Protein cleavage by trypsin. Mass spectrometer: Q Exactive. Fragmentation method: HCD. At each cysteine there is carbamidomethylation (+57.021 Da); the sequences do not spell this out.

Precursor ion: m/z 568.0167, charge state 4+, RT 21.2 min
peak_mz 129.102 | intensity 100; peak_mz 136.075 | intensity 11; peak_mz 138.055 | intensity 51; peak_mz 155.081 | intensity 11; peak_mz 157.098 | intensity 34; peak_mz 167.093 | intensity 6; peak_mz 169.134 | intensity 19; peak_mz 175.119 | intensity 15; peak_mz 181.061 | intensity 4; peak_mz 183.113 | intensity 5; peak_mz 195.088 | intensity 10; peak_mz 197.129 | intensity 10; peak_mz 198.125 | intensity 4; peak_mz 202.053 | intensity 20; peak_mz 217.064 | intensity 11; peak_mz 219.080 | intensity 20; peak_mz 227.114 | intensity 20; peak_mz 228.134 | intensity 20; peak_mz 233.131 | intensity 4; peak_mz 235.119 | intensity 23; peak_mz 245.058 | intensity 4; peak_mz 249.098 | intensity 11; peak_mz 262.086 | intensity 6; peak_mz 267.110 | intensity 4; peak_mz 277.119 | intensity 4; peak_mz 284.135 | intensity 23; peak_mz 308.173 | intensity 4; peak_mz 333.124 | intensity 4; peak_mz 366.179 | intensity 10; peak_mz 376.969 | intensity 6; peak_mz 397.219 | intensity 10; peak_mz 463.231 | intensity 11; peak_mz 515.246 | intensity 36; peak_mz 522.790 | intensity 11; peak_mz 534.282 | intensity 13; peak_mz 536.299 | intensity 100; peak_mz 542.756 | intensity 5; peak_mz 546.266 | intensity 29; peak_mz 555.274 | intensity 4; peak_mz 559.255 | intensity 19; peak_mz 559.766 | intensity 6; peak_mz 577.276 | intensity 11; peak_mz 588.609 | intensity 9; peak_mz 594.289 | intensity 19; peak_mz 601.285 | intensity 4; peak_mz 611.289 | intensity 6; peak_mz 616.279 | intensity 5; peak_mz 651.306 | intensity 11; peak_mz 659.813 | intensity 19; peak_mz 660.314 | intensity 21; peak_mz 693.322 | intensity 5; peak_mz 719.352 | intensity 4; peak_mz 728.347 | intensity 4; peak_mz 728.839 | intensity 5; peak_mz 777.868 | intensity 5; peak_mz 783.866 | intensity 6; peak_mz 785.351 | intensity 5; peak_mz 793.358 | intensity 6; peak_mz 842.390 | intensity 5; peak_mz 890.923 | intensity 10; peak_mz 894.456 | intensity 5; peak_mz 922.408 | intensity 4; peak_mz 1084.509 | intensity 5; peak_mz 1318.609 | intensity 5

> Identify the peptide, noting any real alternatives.
GVAM(ox)NPVEHPHGGGNHQHIGHA
Certainty: 99%

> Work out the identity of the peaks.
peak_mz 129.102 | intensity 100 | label a2; peak_mz 136.075 | intensity 11 | label unassigned; peak_mz 138.055 | intensity 51 | label unassigned; peak_mz 155.081 | intensity 11 | label unassigned; peak_mz 157.098 | intensity 34 | label b2; peak_mz 167.093 | intensity 6 | label unassigned; peak_mz 169.134 | intensity 19 | label unassigned; peak_mz 175.119 | intensity 15 | label unassigned; peak_mz 181.061 | intensity 4 | label unassigned; peak_mz 183.113 | intensity 5 | label unassigned; peak_mz 195.088 | intensity 10 | label unassigned; peak_mz 197.129 | intensity 10 | label unassigned; peak_mz 198.125 | intensity 4 | label unassigned; peak_mz 202.053 | intensity 20 | label unassigned; peak_mz 217.064 | intensity 11 | label unassigned; peak_mz 219.080 | intensity 20 | label unassigned; peak_mz 227.114 | intensity 20 | label y2; peak_mz 228.134 | intensity 20 | label b3; peak_mz 233.131 | intensity 4 | label unassigned; peak_mz 235.119 | intensity 23 | label unassigned; peak_mz 245.058 | intensity 4 | label unassigned; peak_mz 249.098 | intensity 11 | label unassigned; peak_mz 262.086 | intensity 6 | label unassigned; peak_mz 267.110 | intensity 4 | label unassigned; peak_mz 277.119 | intensity 4 | label unassigned; peak_mz 284.135 | intensity 23 | label y3; peak_mz 308.173 | intensity 4 | label internal HIG; peak_mz 333.124 | intensity 4 | label internal AM(ox)N; peak_mz 366.179 | intensity 10 | label internal VEH; peak_mz 376.969 | intensity 6 | label unassigned; peak_mz 397.219 | intensity 10 | label y4; peak_mz 463.231 | intensity 11 | label internal PVEH; peak_mz 515.246 | intensity 36 | label unassigned; peak_mz 522.790 | intensity 11 | label unassigned; peak_mz 534.282 | intensity 13 | label y5; peak_mz 536.299 | intensity 100 | label unassigned; peak_mz 542.756 | intensity 5 | label y11 2+; peak_mz 546.266 | intensity 29 | label unassigned; peak_mz 555.274 | intensity 4 | label unassigned; peak_mz 559.255 | intensity 19 | label unassigned; peak_mz 559.766 | intensity 6 | label unassigned; peak_mz 577.276 | intensity 11 | label unassigned; peak_mz 588.609 | intensity 9 | label unassigned; peak_mz 594.289 | intensity 19 | label y17 3+; peak_mz 601.285 | intensity 4 | label unassigned; peak_mz 611.289 | intensity 6 | label y12 2+; peak_mz 616.279 | intensity 5 | label unassigned; peak_mz 651.306 | intensity 11 | label y13-NH3 2+; peak_mz 659.813 | intensity 19 | label y13 2+; peak_mz 660.314 | intensity 21 | label y13 2+ iso1; peak_mz 693.322 | intensity 5 | label unassigned; peak_mz 719.352 | intensity 4 | label unassigned; peak_mz 728.347 | intensity 4 | label y14 2+; peak_mz 728.839 | intensity 5 | label unassigned; peak_mz 777.868 | intensity 5 | label unassigned; peak_mz 783.866 | intensity 6 | label y15-H2O 2+; peak_mz 785.351 | intensity 5 | label unassigned; peak_mz 793.358 | intensity 6 | label unassigned; peak_mz 842.390 | intensity 5 | label y16 2+; peak_mz 890.923 | intensity 10 | label y17 2+; peak_mz 894.456 | intensity 5 | label unassigned; peak_mz 922.408 | intensity 4 | label unassigned; peak_mz 1084.509 | intensity 5 | label y11; peak_mz 1318.609 | intensity 5 | label y13

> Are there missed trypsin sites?
There are none.

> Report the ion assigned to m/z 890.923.
m/z 890.923 is assigned as y17 2+, that is, the last 17 residues (PVEHPHGGGNHQHIGHA), charge 2+.

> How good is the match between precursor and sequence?
The m/z should be 568.0162 in theory, so the error is +1.0 ppm.

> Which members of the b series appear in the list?
b2 and b3.